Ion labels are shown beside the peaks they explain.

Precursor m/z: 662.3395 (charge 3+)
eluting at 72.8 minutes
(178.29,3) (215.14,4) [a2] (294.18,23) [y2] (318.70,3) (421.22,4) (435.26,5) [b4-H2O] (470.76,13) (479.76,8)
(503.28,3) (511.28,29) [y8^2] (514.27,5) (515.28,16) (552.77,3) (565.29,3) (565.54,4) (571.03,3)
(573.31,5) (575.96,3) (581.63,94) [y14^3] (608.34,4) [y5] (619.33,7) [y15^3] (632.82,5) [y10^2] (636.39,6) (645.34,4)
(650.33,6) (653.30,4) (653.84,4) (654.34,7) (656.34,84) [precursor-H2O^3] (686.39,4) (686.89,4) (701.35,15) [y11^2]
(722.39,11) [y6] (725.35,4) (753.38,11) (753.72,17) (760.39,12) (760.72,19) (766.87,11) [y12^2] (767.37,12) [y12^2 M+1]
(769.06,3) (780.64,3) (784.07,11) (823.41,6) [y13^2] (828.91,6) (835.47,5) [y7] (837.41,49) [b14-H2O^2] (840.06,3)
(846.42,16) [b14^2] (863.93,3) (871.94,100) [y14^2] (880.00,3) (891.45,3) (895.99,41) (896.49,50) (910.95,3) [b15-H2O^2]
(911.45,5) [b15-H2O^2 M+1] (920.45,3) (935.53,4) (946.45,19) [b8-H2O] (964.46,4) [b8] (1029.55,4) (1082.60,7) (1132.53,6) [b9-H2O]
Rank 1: ELPIMHQDWLNGKEFK
Confidence: 99%
Other contenders: none close
Precursor mass error: +4.5 ppm
Matched intensity: 62%
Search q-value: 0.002
Precursor neutral mass: 1983.997 Da
Order taken from the database: Q7-D8, G12-E14, F15-K16

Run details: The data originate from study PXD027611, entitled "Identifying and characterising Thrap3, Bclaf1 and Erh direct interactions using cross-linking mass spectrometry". Source species: Mus musculus. Sample details: strain: mouse embryonic stem cells; material: nuclear extract; treatment: DSSO cross-linking; extract: anti-ARID1A immunoprecipitation, high-pH reversed-phase fractionated. Proteolysis was carried out with trypsin. Instrument: Orbitrap Fusion Lumos; fragmentation: CID.